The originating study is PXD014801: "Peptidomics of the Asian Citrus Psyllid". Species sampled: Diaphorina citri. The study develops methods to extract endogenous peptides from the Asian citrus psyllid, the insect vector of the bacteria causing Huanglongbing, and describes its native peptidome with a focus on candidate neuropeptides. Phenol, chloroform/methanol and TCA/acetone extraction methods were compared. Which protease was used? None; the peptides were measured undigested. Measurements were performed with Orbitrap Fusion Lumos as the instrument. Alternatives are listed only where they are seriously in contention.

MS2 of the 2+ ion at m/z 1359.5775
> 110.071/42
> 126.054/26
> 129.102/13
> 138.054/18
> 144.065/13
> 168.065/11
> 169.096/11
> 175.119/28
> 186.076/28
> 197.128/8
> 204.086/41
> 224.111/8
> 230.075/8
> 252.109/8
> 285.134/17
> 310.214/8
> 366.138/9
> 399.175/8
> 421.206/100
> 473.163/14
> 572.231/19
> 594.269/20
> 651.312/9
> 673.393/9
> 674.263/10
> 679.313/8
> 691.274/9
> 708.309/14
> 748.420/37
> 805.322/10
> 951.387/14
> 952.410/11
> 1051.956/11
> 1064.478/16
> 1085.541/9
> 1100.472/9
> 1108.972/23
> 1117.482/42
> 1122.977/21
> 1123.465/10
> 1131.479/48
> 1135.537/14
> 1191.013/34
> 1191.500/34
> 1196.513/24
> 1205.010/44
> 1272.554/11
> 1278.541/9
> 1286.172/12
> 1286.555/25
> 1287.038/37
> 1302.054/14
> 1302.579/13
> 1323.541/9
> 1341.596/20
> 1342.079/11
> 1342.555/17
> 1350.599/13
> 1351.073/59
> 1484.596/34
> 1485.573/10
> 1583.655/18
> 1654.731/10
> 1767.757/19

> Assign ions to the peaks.
1351.073 p-NH3²⁺ | 1131.479 b(19)²⁺ | 1205.010 b(20)²⁺ | 110.071 immonium H | 1484.596 b(12) | 1286.555 b(21)²⁺ | 1196.513 b(20)-NH3²⁺ | 1122.977 b(19)-NH3²⁺ | 594.269 y(4) | 1767.757 b(15) | 572.231 b(5) | 1583.655 b(13) | 1064.478 y(8) | 1302.054 y(21)²⁺ | 951.387 y(7) | 1135.537 y(9) | 708.309 y(5) | 473.163 b(4) | 1350.599 p-H2O²⁺ | 691.274 y(5)-NH3 | 230.075 b(2) | 399.175 internal NHF

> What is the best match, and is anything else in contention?
DNENVMSYMREDVALNENHFYQ
Assignment confidence: 99%

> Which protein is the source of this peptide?
Allergen Cr-PI (LOC103514781, A0A1S4EI64), residues 215 to 236.

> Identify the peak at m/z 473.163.
The peak at m/z 473.163 is assigned to b(4), which represents the first 4 residues (DNEN), charge 1+.

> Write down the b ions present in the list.
b2, b4, b5, b12, b13, b15, b19, b20 and b21.

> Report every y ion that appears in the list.
y4, y5, y7, y8, y9 and y21.